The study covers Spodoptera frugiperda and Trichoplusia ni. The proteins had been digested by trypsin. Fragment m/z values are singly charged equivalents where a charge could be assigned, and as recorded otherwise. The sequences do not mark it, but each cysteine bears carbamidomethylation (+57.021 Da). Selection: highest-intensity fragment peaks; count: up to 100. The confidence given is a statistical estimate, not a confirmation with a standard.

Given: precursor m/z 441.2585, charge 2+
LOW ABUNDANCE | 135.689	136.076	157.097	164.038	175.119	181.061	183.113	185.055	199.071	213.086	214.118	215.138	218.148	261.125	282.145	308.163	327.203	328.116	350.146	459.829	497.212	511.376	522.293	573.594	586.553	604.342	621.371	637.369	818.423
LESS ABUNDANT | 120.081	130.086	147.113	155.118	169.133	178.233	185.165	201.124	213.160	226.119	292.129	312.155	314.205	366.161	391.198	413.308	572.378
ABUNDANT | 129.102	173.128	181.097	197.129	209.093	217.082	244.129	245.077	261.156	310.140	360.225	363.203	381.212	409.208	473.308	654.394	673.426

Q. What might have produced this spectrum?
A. (pyro)-QPTVLVNK, probability 0.99

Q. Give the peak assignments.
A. 129.102 (y1-H2O); 130.086 (y1-NH3); 147.113 (y1); 173.128 (internal-TV-CO); 181.097 (a2); 183.113 (internal-TV-H2O); 185.165 (internal-VL-CO); 201.124 (internal-TV); 209.093 (b2); 213.160 (internal-VL); 214.118 (internal-VN); 244.129 (y2-NH3); 261.156 (y2); 282.145 (a3); 292.129 (b3-H2O); 310.140 (b3); 327.203 (internal-LVN); 360.225 (y3); 381.212 (a4); 391.198 (b4-H2O); 409.208 (b4); 473.308 (y4); 522.293 (b5); 572.378 (y5); 673.426 (y6)